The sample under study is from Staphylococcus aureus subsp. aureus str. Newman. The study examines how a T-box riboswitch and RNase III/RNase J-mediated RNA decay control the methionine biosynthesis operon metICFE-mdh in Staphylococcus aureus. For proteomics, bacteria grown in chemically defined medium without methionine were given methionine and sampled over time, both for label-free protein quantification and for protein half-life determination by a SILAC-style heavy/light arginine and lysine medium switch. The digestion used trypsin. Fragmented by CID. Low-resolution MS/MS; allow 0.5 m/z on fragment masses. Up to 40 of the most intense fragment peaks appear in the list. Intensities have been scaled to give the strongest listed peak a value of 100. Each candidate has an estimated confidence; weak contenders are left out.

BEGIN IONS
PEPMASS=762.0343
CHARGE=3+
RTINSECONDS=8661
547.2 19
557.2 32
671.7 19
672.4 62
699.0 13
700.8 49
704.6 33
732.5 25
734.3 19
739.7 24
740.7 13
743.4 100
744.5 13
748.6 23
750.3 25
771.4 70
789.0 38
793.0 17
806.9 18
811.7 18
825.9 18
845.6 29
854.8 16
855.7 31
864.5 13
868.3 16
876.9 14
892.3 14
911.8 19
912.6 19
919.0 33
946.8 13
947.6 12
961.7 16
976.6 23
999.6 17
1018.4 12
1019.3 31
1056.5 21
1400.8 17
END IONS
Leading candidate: GDC(+57.02)DFLLNTLK(+8.01)DIVDENER(+10.01) 0.99
Modifications: carbamidomethylation on C3, a heavy SILAC label on K11 and a heavy SILAC label on R19; Molecular formula: C83[13C]12H152N20[15N]6O36S; Calculated mass: 2283.0808 Da; Explained intensity: 59%; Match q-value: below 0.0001; Taxon: Staphylococcus aureus; Order not shown by the fragments: N8-K11, E16-R19
Identified fragments: y4 (557.2); y5 (672.4); y6 (771.4); y8 (999.6); y12^2 (732.5); y13^2 (789.0); y14^2 (845.6); y15^2 (919.0); y16^2 (976.6); y17^2 (1056.5); y18^3 (743.4); b12 (1400.8); b12^2 (700.8); b14^2 (806.9); b15^2 (864.5); b13-H2O^2 (748.6); b15-H2O^2 (855.7)